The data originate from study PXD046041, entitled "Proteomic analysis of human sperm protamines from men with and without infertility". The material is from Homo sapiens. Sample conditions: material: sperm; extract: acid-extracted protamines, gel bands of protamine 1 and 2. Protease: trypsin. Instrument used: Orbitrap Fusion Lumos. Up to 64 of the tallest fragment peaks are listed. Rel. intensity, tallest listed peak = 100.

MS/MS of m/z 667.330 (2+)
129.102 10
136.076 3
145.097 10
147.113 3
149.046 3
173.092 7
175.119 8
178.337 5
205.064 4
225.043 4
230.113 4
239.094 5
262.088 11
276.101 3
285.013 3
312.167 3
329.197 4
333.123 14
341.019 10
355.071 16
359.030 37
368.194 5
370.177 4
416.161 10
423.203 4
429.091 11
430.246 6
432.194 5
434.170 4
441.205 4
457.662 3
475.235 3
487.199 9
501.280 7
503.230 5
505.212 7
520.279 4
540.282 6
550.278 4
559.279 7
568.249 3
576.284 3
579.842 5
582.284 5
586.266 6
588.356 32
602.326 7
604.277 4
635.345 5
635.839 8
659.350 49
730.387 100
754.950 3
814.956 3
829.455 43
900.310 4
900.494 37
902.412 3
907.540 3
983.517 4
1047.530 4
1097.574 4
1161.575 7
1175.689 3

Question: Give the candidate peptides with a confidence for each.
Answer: TAGGM(ox)AVAGTATGPR
Est. probability: 99%

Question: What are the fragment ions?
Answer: 145.097 (a2), 173.092 (b2), 175.119 (y1), 205.064 (int(GM(ox))), 230.113 (b3), 262.088 (int(GGM(ox))), 276.101 (int(GM(ox)A)), 312.167 (y3-NH3), 329.197 (y3), 333.123 (int(AGGM(ox))), 416.161 (b5-H2O), 430.246 (y4), 434.170 (b5), 487.199 (b6-H2O), 501.280 (y5), 505.212 (b6), 540.282 (b7-CH4SO), 576.284 (a7), 586.266 (b7-H2O), 602.326 (y6), 604.277 (b7), 659.350 (y7), 730.387 (y8), 829.455 (y9), 900.494 (y10), 1047.530 (y11), 1097.574 (y13-CH4SO), 1161.575 (y13)

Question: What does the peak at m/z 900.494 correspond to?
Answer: That peak, m/z 900.494, is y10: the last 10 residues (AVAGTATGPR), charge 1+.

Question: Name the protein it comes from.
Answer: Golgi-associated RAB2 interactor protein 3 (GARIN3, Q8TC56), residues 265 to 279.